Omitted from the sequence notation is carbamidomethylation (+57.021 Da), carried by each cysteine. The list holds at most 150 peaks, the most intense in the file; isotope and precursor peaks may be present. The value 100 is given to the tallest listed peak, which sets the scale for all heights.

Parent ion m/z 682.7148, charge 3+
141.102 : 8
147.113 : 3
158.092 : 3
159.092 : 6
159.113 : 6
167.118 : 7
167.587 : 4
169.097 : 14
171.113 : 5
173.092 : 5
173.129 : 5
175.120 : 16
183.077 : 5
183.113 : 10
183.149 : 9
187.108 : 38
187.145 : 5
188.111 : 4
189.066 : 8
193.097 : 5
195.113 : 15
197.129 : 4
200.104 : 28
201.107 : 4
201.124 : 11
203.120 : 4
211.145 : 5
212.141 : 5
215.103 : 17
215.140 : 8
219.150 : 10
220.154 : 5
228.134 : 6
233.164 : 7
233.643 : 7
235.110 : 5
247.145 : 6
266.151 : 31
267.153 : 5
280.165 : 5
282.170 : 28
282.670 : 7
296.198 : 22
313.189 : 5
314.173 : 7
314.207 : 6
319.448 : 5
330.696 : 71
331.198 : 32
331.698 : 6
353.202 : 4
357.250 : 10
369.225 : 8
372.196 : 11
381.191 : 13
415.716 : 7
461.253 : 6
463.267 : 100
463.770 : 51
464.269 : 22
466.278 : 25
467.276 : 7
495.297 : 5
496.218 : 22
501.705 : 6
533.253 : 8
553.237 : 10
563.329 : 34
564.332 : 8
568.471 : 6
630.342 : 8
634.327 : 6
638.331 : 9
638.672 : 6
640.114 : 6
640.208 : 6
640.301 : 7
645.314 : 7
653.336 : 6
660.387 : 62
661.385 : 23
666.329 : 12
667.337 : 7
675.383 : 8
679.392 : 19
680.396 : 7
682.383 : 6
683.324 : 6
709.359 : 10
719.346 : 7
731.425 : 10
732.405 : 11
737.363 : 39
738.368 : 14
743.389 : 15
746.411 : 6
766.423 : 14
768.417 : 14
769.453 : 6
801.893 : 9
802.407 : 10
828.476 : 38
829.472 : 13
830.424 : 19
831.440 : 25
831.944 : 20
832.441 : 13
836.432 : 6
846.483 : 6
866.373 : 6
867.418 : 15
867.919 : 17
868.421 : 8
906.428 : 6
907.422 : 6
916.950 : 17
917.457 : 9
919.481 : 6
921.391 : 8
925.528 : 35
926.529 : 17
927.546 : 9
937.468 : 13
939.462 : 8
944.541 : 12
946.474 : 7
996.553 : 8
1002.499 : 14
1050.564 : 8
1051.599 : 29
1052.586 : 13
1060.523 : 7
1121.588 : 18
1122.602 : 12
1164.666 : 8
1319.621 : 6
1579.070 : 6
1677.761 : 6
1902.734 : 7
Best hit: VTLAPPWN[+0.9840]GLAPPAPPPPPR, 0.90
Mods: deamidation on N8; Theoretical neutral mass: 2045.1098 Da; Precursor mass error: +6.2 ppm; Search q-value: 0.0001; Protein: Ras/Rap GTPase-activating protein SynGAP (Syngap1, F6SEU4); Residues: 1306-1325; Taxon: Mus musculus
Marked peaks:
463.267	y9^2+
330.696	y6^2+
660.387	y6
463.770	y9^2+ 13C
828.476	y8
925.528	y9
563.329	y5
331.198	y6^2+ 13C
266.151	APP internal
282.170	y5^2+
466.278	y4
831.440	y16^2+
661.385	y6 13C
296.198	b3-H2O
464.269	y9^2+ 13C2
496.218	PPWN[+0.9840] internal
831.944	y16^2+ 13C
926.529	y9 13C
175.120	y1
195.113	PP internal
169.097	AP internal
829.472	y8 13C
832.441	y16^2+ 13C2
381.191	PPW internal
666.329	PPWN[+0.9840]GL internal
201.124	b2
731.425	y7
183.113	b2-H2O
215.140	TL internal
369.225	y3
141.102	AP-CO internal
1050.564	b10
564.332	y5 13C
996.553	y10
667.337	PPWN[+0.9840]GL internal 13C
233.643	y4^2+
282.670	y5^2+ 13C
167.118	PP-CO internal
314.207	b3
331.698	y6^2+ 13C2
159.092	Imm-W
171.113	GL internal
267.153	APP internal 13C
173.129	a2
187.145	TL-CO internal
197.129	TL-H2O internal
158.092	y1-NH3

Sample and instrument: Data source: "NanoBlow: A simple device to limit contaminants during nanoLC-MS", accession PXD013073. Organism(s): Mus musculus. Sample conditions: material: brain tryptic digest; dose: 100 ng peptide injected. enzyme=trypsin. Measured on Q Exactive (HCD).